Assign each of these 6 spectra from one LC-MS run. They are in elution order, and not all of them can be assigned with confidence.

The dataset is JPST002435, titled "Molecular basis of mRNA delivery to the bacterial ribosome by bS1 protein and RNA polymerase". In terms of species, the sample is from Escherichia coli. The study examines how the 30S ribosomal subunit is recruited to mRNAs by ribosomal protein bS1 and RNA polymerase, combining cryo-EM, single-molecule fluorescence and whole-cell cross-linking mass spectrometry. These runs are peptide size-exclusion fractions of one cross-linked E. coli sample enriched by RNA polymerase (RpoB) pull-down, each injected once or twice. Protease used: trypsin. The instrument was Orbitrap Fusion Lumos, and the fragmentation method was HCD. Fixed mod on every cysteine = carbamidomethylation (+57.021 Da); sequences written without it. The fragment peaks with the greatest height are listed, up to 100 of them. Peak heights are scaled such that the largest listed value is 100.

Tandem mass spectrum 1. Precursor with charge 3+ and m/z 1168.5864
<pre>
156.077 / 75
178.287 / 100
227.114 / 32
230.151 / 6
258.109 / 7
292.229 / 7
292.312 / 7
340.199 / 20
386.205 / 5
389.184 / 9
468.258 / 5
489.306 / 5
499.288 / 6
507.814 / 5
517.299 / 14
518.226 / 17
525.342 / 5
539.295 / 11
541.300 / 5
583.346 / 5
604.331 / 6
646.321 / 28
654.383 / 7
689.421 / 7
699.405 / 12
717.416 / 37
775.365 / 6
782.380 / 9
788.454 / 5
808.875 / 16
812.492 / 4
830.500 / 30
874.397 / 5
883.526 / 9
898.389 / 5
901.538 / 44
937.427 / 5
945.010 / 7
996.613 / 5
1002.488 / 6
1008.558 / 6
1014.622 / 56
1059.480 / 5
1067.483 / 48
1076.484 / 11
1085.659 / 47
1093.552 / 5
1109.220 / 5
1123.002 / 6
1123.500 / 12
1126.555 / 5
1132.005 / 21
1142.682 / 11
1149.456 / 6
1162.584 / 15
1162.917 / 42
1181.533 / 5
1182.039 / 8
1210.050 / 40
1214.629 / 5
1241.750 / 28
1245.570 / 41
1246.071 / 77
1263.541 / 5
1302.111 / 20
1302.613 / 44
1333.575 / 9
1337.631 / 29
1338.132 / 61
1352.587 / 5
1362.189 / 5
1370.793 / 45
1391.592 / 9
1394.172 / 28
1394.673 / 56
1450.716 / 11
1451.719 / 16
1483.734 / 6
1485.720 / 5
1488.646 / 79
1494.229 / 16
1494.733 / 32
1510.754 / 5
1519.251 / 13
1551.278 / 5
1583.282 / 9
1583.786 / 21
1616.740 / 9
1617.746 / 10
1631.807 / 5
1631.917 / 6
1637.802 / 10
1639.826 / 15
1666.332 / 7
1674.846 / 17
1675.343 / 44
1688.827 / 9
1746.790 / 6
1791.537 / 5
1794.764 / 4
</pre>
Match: KTSSLSILAIAGVEPYQEKPGEEYMNEAQLAH
Probability correct: 98%
Modifications: none
Chemical formula: C154H243N39O52S
Mass error: +2.4 ppm
Share of listed intensity explained: 81%
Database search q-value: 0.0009
Specificity: one end was not made by the enzyme
Identified fragments: y1+ = 156.077, y2+ = 227.114, y3+ = 340.199, y4+ = 468.258, y5+ = 539.295, y7+ = 782.380, y9+ = 1076.484, y12+ = 1391.592, y13+ = 1488.646, y14+ = 1616.740, y14++ = 808.875, y16++ = 937.427, y18++ = 1067.483, y19++ = 1132.005, y20++ = 1181.533, y21++ = 1210.050, y22++ = 1245.570, y23++ = 1302.111, y24++ = 1337.631, y25++ = 1394.172, y26++ = 1450.716, y27++ = 1494.229, y30++ = 1637.802, b2+ = 230.151, b5+ = 517.299, b6+ = 604.331, b7+ = 717.416, b8+ = 830.500, b9+ = 901.538, b10+ = 1014.622, b10++ = 507.814, b11+ = 1085.659, b12+ = 1142.682, b13+ = 1241.750, b14+ = 1370.793, b19++ = 1008.558, b23++ = 1214.629, b31++ = 1674.846, y19-H2O++ = 1123.002, y19-NH3++ = 1123.500, y27-NH3++ = 1485.720, b4-H2O+ = 386.205, b5-H2O+ = 499.288, b7-H2O+ = 699.405, b8-H2O+ = 812.492, b9-H2O+ = 883.526, b10-H2O+ = 996.613, b31-NH3++ = 1666.332, a5+ = 489.306, a7+ = 689.421, parent-H2O+++ = 1162.584, parent-NH3+++ = 1162.917, int QE = 258.109, int PYQ = 389.184, int EPYQ = 518.226, int PYQEK = 646.321, y20++ 13C = 1182.039, y22++ 13C = 1246.071, y23++ 13C = 1302.613, y24++ 13C = 1338.132, y25++ 13C = 1394.673, y27++ 13C = 1494.733, y14+ 13C = 1617.746, b31++ 13C = 1675.343

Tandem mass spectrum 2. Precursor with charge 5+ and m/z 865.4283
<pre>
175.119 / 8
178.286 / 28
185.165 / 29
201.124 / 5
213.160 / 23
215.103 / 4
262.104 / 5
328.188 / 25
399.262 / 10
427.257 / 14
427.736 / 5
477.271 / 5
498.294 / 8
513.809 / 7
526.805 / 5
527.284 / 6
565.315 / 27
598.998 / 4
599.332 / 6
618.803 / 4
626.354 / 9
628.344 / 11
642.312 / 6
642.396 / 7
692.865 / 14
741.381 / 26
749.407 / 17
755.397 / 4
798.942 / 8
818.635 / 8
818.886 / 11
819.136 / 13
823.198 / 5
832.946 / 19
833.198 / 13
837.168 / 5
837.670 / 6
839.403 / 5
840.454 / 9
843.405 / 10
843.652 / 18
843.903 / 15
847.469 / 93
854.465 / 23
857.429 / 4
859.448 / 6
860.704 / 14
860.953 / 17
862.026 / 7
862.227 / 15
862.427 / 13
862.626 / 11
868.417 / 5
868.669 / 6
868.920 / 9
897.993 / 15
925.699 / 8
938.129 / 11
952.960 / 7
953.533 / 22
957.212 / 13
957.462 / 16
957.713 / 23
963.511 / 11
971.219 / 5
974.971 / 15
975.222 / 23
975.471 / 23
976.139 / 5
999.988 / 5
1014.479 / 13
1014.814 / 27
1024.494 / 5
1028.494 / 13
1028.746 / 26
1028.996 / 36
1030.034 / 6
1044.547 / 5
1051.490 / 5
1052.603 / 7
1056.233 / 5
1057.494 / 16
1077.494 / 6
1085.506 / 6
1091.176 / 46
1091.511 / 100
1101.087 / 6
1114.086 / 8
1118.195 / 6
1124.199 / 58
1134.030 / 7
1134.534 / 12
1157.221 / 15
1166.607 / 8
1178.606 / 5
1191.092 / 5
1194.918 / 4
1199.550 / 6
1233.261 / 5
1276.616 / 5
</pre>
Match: LVDVAQDLVVTEDDCGTHEGIMMTPVIEGGDVKE[Methyl]PLRDR
Probability correct: 40%
Also possible: LVDVAQDLVVTEDDCGTHEGIMMTPVIEGGDVKEPLR[Methyl]DR [20%]; LVDVAQDLVVTEDDCGTHEGIMMTPVIEGGDVKEPLRD[Methyl]R [20%]; LVDVAQDLVVTEDDCGTHEGIMMTPVIEGGDVK[Methyl]EPLRDR [5%]
Identified fragments, taking the likeliest candidate: y1+ = 175.119, y8++ = 513.809, y11++ = 628.344, y12++ = 692.865, y13++ = 749.407, y14++ = 798.942, y15++ = 847.469, y15+++ = 565.315, y16++ = 897.993, y16+++ = 598.998, y17++ = 963.511, y20++ = 1114.086, y21++ = 1178.606, y26+++ = 976.139, y27+++ = 1014.479, y28+++ = 1057.494, y29+++ = 1091.176, y30+++ = 1124.199, y31+++ = 1157.221, y32+++ = 1194.918, y33+++ = 1233.261, b2+ = 213.160, b3+ = 328.188, b4+ = 427.257, b5+ = 498.294, b6+ = 626.354, b7+ = 741.381, b8+ = 854.465, b9+ = 953.533, b10+ = 1052.603, b20++ = 1077.494, b21++ = 1134.030, b22++ = 1199.550, a2+ = 185.165, a4+ = 399.262, parent-NH3^5 = 862.026, int VT = 201.124, int VD = 215.103, y16+++ 13C = 599.332, parent-NH3^5 13C = 862.227, parent-NH3^5 13C2 = 862.427, parent-NH3^5 13C3 = 862.626, y27+++ 13C = 1014.814, y29+++ 13C = 1091.511, b21++ 13C = 1134.534

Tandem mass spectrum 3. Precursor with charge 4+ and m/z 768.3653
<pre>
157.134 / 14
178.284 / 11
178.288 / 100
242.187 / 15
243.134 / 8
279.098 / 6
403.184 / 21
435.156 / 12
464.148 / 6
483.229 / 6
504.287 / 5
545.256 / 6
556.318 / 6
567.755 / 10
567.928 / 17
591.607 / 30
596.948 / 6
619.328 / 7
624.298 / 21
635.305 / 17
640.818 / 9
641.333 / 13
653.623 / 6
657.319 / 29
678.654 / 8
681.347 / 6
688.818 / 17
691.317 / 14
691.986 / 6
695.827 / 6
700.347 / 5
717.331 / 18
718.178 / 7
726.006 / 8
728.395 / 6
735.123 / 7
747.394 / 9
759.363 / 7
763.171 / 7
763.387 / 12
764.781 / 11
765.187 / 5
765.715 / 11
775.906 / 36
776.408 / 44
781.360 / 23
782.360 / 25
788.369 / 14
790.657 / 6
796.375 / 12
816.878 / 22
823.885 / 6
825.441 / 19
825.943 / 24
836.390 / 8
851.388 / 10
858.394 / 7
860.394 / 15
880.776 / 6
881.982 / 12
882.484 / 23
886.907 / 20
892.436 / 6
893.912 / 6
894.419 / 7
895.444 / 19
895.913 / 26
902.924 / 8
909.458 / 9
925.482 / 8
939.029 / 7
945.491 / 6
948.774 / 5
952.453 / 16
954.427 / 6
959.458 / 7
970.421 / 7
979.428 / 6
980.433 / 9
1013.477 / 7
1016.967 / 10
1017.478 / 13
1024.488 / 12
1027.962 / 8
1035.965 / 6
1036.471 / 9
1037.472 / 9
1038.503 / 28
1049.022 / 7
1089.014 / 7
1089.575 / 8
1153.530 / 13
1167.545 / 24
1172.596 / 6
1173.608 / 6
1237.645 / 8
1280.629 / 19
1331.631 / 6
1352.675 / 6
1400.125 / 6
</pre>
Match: not identified

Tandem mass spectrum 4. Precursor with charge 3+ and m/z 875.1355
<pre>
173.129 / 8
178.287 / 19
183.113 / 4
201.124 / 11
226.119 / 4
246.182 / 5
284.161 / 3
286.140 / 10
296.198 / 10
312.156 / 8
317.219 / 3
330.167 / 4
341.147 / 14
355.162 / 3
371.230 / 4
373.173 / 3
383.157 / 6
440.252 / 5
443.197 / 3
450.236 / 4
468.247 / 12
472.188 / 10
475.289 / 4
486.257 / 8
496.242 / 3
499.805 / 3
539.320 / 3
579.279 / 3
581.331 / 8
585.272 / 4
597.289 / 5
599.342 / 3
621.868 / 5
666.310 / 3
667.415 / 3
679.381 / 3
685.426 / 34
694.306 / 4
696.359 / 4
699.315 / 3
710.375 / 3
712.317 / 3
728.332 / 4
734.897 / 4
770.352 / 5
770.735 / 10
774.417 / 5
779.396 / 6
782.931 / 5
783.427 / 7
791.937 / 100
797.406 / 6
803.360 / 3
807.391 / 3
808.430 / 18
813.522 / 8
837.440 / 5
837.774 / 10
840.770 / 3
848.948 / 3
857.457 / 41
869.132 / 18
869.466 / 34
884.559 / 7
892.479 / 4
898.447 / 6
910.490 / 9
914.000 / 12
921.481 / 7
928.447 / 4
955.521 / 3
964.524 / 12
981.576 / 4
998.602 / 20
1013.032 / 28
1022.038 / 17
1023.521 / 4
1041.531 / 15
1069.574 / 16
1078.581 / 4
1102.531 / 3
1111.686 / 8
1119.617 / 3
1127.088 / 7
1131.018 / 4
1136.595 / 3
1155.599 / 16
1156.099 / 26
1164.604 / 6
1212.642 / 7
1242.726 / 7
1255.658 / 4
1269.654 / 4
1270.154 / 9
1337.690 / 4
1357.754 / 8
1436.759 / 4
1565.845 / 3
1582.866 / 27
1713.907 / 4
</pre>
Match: LSLGDLD[Dehydrated]TLMPQDMINAKPISAAVK
Probability correct: 60%
Also possible: LSLGD[Dehydrated]LDTLMPQDMINAKPISAAVK [15%]; LSLGDLDT[Dehydrated]LMPQDMINAKPISAAVK [15%]
Identified fragments, taking the likeliest candidate: y2+ = 246.182, y3+ = 317.219, y5+ = 475.289, y7+ = 685.426, y8+ = 813.522, y9+ = 884.559, y10+ = 998.602, y10++ = 499.805, y11+ = 1111.686, y12+ = 1242.726, y12++ = 621.868, y13+ = 1357.754, y13++ = 679.381, y15+ = 1582.866, y15++ = 791.937, y16+ = 1713.907, y16++ = 857.457, y17++ = 914.000, y18++ = 964.524, y19++ = 1013.032, y20++ = 1069.574, y21++ = 1127.088, y22++ = 1155.599, y22+++ = 770.735, y23+++ = 808.430, y24++ = 1255.658, y24+++ = 837.440, b2+ = 201.124, b4+ = 371.230, b5+ = 486.257, b6+ = 599.342, b7+ = 696.359, b8+ = 797.406, b9+ = 910.490, b10+ = 1041.531, y7-H2O+ = 667.415, y10-NH3+ = 981.576, y14-NH3++ = 734.897, y15-NH3+ = 1565.845, y15-H2O++ = 782.931, y15-NH3++ = 783.427, y16-NH3++ = 848.948, y18-H2O++ = 955.521, b2-H2O+ = 183.113, b3-H2O+ = 296.198, b5-H2O+ = 468.247, b6-H2O+ = 581.331, b8-H2O+ = 779.396, b9-H2O+ = 892.479, b10-H2O+ = 1023.521, a2+ = 173.129, parent-H2O+++ = 869.132, parent-NH3+++ = 869.466, int PQ = 226.119, int LGD = 286.140, int LD[Dehydrated]T = 312.156, int PQD = 341.147, int SLGD = 373.173, int GDLD[Dehydrated] = 383.157, int PISAA = 440.252, int D[Dehydrated]TLM = 443.197, int MPQD = 472.188, int PISAAV = 539.320, int PQDMI = 585.272, int PQDMIN = 699.315, y24+++ 13C = 837.774, y22++ 13C = 1156.099

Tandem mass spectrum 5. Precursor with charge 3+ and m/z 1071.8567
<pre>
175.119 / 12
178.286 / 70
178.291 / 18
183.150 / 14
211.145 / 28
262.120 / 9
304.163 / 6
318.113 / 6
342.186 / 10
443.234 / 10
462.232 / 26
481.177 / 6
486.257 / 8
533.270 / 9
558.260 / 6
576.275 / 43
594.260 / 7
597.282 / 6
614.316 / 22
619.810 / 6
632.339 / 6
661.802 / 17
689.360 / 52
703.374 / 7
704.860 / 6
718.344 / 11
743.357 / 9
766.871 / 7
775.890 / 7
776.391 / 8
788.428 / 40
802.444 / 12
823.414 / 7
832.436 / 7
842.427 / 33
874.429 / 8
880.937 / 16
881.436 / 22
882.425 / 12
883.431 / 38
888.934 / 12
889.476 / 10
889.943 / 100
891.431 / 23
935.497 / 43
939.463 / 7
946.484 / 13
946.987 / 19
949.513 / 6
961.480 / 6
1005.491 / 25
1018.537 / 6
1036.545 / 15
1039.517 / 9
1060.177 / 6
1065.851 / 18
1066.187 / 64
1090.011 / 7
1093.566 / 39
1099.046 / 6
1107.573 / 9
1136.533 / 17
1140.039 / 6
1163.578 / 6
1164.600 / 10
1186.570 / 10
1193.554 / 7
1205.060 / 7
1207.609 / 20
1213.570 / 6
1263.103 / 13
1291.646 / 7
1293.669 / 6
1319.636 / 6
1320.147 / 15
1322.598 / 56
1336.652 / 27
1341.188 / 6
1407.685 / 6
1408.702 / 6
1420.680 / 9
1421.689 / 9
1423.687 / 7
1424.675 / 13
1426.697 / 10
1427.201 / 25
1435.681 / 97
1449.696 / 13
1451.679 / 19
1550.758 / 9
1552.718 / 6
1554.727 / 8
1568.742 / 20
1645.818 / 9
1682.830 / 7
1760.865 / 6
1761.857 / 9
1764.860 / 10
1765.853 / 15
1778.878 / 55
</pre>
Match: no reliable match

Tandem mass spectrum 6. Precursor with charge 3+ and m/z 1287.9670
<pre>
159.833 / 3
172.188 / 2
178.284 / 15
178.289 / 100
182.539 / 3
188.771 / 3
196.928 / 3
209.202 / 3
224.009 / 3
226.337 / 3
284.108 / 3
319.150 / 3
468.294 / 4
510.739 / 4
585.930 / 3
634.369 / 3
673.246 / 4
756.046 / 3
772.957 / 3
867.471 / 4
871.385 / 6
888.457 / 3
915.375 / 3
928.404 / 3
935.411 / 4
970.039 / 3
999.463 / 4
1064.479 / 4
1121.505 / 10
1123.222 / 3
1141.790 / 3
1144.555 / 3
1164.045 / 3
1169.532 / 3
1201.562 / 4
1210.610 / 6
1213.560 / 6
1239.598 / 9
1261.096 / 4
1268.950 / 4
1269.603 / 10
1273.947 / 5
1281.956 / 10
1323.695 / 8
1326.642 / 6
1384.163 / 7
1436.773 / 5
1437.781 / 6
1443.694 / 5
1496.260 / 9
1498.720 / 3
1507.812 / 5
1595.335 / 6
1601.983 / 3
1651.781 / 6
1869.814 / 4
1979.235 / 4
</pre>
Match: MSMGHEVVGHWFNEEVKEN[Deamidated]LALLDEVEQAAHALK
Probability correct: 75%
Identified fragments: y4+ = 468.294, y8+ = 867.471, y11+ = 1210.610, y12+ = 1323.695, y13+ = 1436.773, y14+ = 1507.812, y26++ = 1496.260, y28++ = 1595.335, b6+ = 673.246, b8+ = 871.385, b9+ = 928.404, b16+ = 1869.814, b16++ = 935.411, b17++ = 999.463, b19++ = 1121.505, b21++ = 1213.560, b23++ = 1326.642, b24++ = 1384.163, b20-NH3++ = 1169.532, b22-H2O++ = 1261.096, parent-H2O+++ = 1281.956, y13+ 13C = 1437.781